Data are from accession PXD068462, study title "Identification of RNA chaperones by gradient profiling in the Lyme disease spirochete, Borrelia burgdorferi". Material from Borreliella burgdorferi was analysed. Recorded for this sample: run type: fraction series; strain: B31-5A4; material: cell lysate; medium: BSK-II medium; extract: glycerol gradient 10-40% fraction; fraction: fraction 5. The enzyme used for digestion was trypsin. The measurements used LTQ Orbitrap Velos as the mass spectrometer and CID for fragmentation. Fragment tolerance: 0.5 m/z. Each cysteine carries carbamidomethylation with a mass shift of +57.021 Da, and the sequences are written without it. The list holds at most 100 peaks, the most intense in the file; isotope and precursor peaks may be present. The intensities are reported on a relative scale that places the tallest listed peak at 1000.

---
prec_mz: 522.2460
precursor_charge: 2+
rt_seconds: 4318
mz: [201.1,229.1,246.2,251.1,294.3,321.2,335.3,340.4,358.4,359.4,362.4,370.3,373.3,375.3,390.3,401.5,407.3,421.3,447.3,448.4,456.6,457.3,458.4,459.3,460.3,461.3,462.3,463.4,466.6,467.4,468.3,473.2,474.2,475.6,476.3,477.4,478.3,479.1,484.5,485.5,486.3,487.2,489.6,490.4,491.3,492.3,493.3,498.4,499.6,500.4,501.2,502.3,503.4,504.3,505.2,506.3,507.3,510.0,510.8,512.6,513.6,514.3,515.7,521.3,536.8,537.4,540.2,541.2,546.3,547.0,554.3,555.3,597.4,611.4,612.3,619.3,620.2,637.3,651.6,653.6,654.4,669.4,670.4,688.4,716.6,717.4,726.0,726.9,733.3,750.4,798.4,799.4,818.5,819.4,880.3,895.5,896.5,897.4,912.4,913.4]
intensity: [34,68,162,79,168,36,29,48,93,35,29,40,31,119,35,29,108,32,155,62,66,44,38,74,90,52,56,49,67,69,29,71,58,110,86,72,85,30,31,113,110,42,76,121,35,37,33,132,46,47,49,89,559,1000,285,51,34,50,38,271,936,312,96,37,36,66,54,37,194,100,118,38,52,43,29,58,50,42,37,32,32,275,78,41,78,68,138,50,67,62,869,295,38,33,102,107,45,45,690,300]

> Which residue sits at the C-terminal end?
That is lysine (K).

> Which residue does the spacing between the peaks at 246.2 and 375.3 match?
Here the gap is 129.1, a match for glutamate (E) with its residue mass of 129.0.

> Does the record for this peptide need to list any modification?
Nope.

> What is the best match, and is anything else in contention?
MNEDFLFK
Confidence in the match: 99%

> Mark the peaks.
294.3  y2
407.3  y3
554.3  y4
669.4  y5
798.4  y6
912.4  y7
246.2  b2
375.3  b3
490.4  b4
637.3  b5
750.4  b6
897.4  b7
895.5  y7-NH3
229.1  b2-NH3
473.2  b4-NH3
619.3  b5-H2O
733.3  b6-NH3
880.3  b7-NH3
513.6  prec-H2O(2+)
491.3  b4 iso1
555.3  y4 iso1
670.4  y5 iso1
799.4  y6 iso1
896.5  y7-NH3 iso1
913.4  y7 iso1

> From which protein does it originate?
C4-type zinc ribbon domain-containing protein (BB_0713, O51655), residues 171 to 178.